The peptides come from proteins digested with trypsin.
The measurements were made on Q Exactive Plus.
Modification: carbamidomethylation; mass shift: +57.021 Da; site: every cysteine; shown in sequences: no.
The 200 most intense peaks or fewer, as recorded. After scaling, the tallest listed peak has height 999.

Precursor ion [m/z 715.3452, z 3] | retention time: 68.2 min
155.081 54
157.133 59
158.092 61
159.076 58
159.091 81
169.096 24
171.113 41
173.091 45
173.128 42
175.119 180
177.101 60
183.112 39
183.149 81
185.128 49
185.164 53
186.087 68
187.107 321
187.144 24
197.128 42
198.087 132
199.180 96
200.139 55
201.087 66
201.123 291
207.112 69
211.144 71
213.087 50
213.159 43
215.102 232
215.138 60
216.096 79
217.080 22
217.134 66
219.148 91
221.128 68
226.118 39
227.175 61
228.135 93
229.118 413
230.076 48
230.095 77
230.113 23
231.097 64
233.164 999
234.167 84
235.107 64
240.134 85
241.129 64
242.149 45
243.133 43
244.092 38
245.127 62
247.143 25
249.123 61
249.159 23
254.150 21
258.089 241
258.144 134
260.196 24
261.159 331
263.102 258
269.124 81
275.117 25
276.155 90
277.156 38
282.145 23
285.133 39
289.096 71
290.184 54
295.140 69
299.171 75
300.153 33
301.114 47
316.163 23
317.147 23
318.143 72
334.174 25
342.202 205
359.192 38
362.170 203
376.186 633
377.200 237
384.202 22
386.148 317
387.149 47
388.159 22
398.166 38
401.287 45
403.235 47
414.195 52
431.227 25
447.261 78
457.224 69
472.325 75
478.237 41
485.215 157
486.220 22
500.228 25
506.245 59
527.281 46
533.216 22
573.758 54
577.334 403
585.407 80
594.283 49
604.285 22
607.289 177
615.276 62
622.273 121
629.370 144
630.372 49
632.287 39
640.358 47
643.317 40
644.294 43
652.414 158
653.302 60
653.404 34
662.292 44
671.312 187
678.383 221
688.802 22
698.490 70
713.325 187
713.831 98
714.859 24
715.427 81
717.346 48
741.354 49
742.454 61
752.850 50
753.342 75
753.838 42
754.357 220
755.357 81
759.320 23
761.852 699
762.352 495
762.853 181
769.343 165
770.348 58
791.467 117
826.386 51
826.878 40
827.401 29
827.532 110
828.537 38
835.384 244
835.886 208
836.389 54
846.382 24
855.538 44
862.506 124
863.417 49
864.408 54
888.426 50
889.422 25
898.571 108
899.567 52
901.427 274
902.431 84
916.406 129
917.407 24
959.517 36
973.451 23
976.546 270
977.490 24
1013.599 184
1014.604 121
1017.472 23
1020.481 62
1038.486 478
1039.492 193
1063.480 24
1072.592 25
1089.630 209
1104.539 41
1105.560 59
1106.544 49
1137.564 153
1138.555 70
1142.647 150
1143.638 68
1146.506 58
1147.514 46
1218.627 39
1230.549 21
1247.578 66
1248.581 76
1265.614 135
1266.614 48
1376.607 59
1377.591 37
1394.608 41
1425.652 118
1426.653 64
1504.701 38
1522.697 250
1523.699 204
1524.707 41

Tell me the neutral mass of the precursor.
2143.014 Da. Working: subtract the proton mass 1.00728 from the m/z, then multiply by 3.

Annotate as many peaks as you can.
233.164 = a(2)+ | 761.852 = y(12)++ | 376.186 = b(3)+ | 762.352 = y(12)++ 13C | 1038.486 = y(8)+ | 261.159 = b(2)+ | 386.148 = internal PCQ | 901.427 = y(7)+ | 1522.697 = y(12)+ | 835.384 = y(13)++ | 377.200 = y(3)+ | 754.357 = y(6)+ | 835.886 = y(13)++ 13C | 1523.699 = y(12)+ 13C | 362.170 = internal FDV | 1039.492 = y(8)+ 13C | 713.325 = y(11)++ | 762.853 = y(12)++ 13C2 | 607.289 = y(5)+ | 769.343 = internal PCQVHF | 485.215 = internal PCQV | 1137.564 = y(9)+ | 1265.614 = y(10)+ | 258.144 = y(2)-H2O+ | 622.273 = internal PCQVH | 1425.652 = y(11)+ | 713.831 = y(11)++ 13C | 276.155 = y(2)+ | 234.167 = a(2)+ 13C | 902.431 = y(7)+ 13C | 755.357 = y(6)+ 13C | 1248.581 = y(10)-NH3+ | 753.342 = y(12)-NH3++ | 1426.653 = y(11)+ 13C | 1020.481 = y(8)-H2O+ | 506.245 = y(4)+ | 770.348 = internal PCQVHF 13C | 836.389 = y(13)++ 13C2 | 826.386 = y(13)-H2O++ | 752.850 = y(12)-H2O++ | 1266.614 = y(10)+ 13C | 387.149 = internal PCQ 13C | 753.838 = y(12)-NH3++ 13C | 1524.707 = y(12)+ 13C2 | 826.878 = y(13)-NH3++ | 277.156 = y(2)+ 13C | 359.192 = y(3)-H2O+ | 533.216 = internal FPCQ | 384.202 = internal VHF | 486.220 = internal PCQV 13C

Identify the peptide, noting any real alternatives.
LFDVFPCQVHFFTETEK (confidence 99%)
Probable co-eluting peptide: DLIINAITPGYIK, charge 2, m/z 715.92; its peaks: 229.118 = b(2)+ | 260.196 = y(2)+ | 342.202 = b(3)+ | 577.334 = y(5)+ | 678.383 = y(6)+ | 791.467 = y(7)+ | 862.506 = y(8)+ | 976.546 = y(9)+ | 1089.630 = y(10)+